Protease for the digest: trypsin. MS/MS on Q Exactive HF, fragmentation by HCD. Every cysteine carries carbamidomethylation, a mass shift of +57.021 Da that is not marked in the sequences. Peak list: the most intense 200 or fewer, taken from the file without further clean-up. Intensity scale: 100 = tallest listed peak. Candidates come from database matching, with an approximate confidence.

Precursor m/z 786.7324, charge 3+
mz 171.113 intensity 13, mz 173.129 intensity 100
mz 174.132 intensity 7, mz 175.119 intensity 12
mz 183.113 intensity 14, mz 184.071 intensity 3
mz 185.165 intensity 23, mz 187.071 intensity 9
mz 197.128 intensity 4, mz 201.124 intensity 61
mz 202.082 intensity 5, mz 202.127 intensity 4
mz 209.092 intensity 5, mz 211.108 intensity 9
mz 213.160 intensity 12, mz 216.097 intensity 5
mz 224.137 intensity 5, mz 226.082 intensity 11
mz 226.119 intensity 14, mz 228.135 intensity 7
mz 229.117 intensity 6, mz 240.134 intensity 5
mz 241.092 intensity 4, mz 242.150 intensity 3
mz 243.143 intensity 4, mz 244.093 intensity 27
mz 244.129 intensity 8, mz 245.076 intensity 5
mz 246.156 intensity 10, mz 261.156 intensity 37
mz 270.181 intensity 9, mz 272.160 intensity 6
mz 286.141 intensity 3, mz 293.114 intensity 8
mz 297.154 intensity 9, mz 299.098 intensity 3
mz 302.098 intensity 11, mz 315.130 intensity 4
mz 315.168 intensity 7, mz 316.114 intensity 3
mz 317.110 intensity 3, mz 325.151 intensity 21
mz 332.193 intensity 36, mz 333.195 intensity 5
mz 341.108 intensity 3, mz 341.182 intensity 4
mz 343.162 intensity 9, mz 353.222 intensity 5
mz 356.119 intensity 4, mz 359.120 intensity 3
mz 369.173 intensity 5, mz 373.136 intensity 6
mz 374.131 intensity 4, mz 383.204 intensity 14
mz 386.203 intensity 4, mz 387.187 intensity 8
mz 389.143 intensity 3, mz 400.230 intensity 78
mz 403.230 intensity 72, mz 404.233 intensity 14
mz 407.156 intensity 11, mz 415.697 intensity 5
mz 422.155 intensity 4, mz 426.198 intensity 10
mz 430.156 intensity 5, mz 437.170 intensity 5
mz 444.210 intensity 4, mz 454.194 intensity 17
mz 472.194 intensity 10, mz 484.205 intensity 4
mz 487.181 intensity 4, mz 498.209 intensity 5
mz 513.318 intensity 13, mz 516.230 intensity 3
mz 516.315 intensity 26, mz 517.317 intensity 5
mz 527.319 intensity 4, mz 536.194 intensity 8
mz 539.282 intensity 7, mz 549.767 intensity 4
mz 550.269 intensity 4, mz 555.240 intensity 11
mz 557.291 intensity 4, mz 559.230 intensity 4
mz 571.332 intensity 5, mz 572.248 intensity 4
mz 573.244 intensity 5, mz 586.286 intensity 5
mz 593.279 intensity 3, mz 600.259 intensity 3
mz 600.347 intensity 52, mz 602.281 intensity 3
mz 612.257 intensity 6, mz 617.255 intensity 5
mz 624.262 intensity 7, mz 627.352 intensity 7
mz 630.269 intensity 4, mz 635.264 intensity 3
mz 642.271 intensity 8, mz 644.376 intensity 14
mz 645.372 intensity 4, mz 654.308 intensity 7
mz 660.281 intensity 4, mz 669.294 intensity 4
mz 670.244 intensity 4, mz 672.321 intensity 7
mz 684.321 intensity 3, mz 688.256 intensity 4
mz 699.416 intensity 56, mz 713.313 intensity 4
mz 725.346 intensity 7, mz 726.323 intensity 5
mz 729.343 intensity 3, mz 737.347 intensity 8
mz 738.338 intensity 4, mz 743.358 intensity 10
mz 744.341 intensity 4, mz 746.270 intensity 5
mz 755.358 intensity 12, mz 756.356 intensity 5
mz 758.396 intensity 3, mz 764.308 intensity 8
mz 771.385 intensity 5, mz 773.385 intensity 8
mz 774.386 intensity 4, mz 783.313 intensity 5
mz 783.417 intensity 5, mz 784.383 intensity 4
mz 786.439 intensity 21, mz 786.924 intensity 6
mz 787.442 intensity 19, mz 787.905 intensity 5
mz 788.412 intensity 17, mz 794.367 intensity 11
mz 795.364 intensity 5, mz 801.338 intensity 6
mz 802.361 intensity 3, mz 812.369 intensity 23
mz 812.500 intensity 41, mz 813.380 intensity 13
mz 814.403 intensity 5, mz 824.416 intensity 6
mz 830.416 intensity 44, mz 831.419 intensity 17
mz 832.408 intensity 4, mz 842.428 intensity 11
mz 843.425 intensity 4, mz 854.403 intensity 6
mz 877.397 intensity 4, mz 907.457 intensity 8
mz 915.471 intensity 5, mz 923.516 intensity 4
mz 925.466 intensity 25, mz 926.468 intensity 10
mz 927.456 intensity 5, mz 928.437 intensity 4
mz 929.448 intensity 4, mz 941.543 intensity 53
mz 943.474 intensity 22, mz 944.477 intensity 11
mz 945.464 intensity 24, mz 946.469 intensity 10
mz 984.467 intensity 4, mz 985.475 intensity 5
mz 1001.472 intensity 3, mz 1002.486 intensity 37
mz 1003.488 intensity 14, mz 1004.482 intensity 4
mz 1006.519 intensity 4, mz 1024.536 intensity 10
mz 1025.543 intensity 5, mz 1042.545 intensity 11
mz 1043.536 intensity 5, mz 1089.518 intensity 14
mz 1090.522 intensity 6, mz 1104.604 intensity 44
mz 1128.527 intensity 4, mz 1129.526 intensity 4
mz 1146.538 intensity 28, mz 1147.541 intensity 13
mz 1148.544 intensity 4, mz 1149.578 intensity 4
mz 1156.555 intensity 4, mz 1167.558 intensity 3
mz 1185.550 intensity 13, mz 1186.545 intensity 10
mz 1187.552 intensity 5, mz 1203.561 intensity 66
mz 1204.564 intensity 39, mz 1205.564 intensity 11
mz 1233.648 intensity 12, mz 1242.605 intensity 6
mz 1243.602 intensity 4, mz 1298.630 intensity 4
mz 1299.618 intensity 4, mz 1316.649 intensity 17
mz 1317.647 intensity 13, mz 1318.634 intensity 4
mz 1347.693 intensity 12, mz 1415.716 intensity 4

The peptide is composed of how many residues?
Its length is 25 residues.

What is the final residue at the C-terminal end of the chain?
Lysine, i.e. K.

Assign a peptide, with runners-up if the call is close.
1. TVADEGSLGIVIGGSGN(deam)GEQIAANK	90%

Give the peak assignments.
  171.113 internal VA
  173.129 a2
  174.132 a2 isotope
  183.113 b2-H2O
  184.071 internal GGS-H2O
  185.165 internal IV-CO
  187.071 internal AD
  201.124 b2
  202.082 internal GGS
  202.127 b2 isotope
  213.160 internal IV
  228.135 internal IGG
  242.150 internal QI
  243.143 y2-H2O
  244.129 y2-NH3
  245.076 internal DE
  261.156 y2
  270.181 internal GIV
  272.160 b3
  286.141 internal VAD
  302.098 internal DEG
  315.130 internal GEQ
  315.168 y3-NH3
  316.114 internal ADE
  317.110 internal GSGN(deam)
  332.193 y3
  333.195 y3 isotope
  359.120 internal GN(deam)GE
  369.173 b4-H2O
  373.136 internal ADEG
  386.203 y4-NH3
  387.187 b4
  403.230 y4
  404.233 y4 isotope
  430.156 internal N(deam)GEQ
  516.230 b5
  516.315 y5
  517.317 y5 isotope
  555.240 b6-H2O
  593.279 y13-H2O 2+
  602.281 y13 2+
  627.352 y6-NH3
  642.271 b7-H2O
  644.376 y6
  660.281 b7
  755.358 b8-H2O
  756.356 b8-H2O isotope
  925.466 b10-H2O
  926.468 b10-H2O isotope
  927.456 y9-H2O
  928.437 y9-NH3
  929.448 y9-NH3 isotope
  943.474 b10
  944.477 b10 isotope
  945.464 y9
  946.469 y9 isotope
  984.467 y10-H2O
  1002.486 y10
  1003.488 y10 isotope
  1024.536 b11-H2O
  1025.543 b11-H2O isotope
  1042.545 b11
  1089.518 y11
  1090.522 y11 isotope
  1128.527 y12-H2O
  1129.526 y12-H2O isotope
  1146.538 y12
  1147.541 y12 isotope
  1148.544 y12 2nd isotope
  1185.550 y13-H2O
  1186.545 y13-H2O isotope
  1187.552 y13-H2O 2nd isotope
  1203.561 y13
  1204.564 y13 isotope
  1205.564 y13 2nd isotope
  1298.630 y14-H2O
  1299.618 y14-NH3
  1316.649 y14
  1317.647 y14 isotope
  1415.716 y15

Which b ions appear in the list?
b2, b3, b4, b5, b7, b10 and b11.

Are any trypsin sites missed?
None.

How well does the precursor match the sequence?
Taking 786.7310 as the calculated m/z, the error equals +1.8 ppm.